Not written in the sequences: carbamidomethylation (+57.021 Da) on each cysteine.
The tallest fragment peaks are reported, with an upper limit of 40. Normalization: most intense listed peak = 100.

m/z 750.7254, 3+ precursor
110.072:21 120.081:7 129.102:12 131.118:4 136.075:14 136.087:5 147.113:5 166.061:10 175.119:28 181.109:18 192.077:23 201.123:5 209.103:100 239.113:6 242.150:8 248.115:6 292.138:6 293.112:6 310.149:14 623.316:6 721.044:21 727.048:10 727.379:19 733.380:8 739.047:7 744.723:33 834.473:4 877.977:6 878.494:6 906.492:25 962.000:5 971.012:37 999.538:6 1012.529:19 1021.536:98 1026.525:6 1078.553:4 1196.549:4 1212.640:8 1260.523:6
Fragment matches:
  175.119 y(1)+
  623.316 y(5)+
  1212.640 y(10)+
  834.473 y(14)++
  877.977 y(15)++
  906.492 y(16)++
  971.012 y(17)++
  1021.536 y(18)++
  727.048 y(19)+++
  209.103 b(2)+
  310.149 b(3)+
  962.000 y(17)-H2O++
  1012.529 y(18)-H2O++
  292.138 b(3)-H2O+
  181.109 a(2)+
  744.723 p-H2O+++
  201.123 internal TV
  239.113 internal HT
  110.072 imm H
  120.081 imm F
  727.379 y(19)+++ 13C
Leading candidate: AHTEGSTVVRPLLHEFVSDR - very likely, 90%
Modified residues: none
Chemical formula: C98H156N30O31
Explained intensity: 74%
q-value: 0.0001
Protein match: Sucrase-isomaltase, intestinal (Mgam, A0A571BF69)
Position in protein: 3389-3408
Measured neutral mass: 2249.154 Da

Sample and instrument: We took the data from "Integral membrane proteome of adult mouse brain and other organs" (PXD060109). The sample is from Mus musculus. Recorded for this sample: genotype: wild type; material: intestine; extract: integral membrane fraction (carbonate-extracted); time: adult. enzyme=trypsin.